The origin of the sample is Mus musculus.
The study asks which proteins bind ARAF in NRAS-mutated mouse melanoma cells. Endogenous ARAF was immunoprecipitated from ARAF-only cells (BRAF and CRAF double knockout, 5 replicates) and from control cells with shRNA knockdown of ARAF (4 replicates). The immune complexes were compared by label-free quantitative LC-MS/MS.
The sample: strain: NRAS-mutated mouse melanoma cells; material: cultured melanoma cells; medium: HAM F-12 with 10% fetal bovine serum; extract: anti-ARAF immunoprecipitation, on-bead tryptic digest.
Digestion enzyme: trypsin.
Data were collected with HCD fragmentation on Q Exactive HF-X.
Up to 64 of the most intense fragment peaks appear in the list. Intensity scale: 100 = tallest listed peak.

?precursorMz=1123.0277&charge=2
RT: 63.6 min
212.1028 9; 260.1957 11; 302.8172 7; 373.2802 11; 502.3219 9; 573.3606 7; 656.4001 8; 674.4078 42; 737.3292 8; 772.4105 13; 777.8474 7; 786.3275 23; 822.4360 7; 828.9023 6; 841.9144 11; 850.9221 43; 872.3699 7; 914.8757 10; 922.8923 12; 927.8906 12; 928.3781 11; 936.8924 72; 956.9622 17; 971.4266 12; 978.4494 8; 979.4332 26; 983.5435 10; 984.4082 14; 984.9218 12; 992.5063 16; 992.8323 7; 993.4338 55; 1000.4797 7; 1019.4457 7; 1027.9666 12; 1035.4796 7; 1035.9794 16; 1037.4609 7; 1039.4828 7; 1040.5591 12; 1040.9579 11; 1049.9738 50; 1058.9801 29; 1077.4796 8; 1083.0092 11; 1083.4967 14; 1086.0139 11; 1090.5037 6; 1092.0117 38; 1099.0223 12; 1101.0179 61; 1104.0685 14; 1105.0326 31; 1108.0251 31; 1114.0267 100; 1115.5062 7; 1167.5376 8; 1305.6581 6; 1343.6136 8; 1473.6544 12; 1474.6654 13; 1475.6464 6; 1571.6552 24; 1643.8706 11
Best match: GSTSPDLLMHQGPPDTAEIIK with a calcium ion in place of two protons (+37.947 Da); the site is not settled [fairly confident]
Measured neutral mass: 2244.041 Da
Peak labels:
212.1028 9 [?]; 260.1957 11 [y2]; 302.8172 7 [?]; 373.2802 11 [y3]; 502.3219 9 [y4]; 573.3606 7 [y5]; 656.4001 8 [y6-H2O]; 674.4078 42 [y6]; 737.3292 8 [?]; 772.4105 13 [?]; 777.8474 7 [?]; 786.3275 23 [b15²⁺]; 822.4360 7 [?]; 828.9023 6 [?]; 841.9144 11 [y15-H2O²⁺]; 850.9221 43 [y15²⁺]; 872.3699 7 [b17²⁺]; 914.8757 10 [?]; 922.8923 12 [?]; 927.8906 12 [b18-H2O²⁺]; 928.3781 11 [b18-NH3²⁺]; 936.8924 72 [b18²⁺]; 956.9622 17 [y17²⁺]; 971.4266 12 [?]; 978.4494 8 [?]; 979.4332 26 [?]; 983.5435 10 [?]; 984.4082 14 [?]; 984.9218 12 [b19-NH3²⁺]; 992.5063 16 [?]; 992.8323 7 [?]; 993.4338 55 [b19²⁺]; 1000.4797 7 [y18²⁺]; 1019.4457 7 [?]; 1027.9666 12 [?]; 1035.4796 7 [?]; 1035.9794 16 [?]; 1037.4609 7 [?]; 1039.4828 7 [b10]; 1040.5591 12 [?]; 1040.9579 11 [?]; 1049.9738 50 [b20²⁺]; 1058.9801 29 [?]; 1077.4796 8 [?]; 1083.0092 11 [?]; 1083.4967 14 [?]; 1086.0139 11 [y20-NH3²⁺]; 1090.5037 6 [?]; 1092.0117 38 [?]; 1099.0223 12 [?]; 1101.0179 61 [?]; 1104.0685 14 [?]; 1105.0326 31 [?]; 1108.0251 31 [?]; 1114.0267 100 [prec-H2O²⁺]; 1115.5062 7 [?]; 1167.5376 8 [b11]; 1305.6581 6 [?]; 1343.6136 8 [y12]; 1473.6544 12 [?]; 1474.6654 13 [y13]; 1475.6464 6 [?]; 1571.6552 24 [b15]; 1643.8706 11 [?]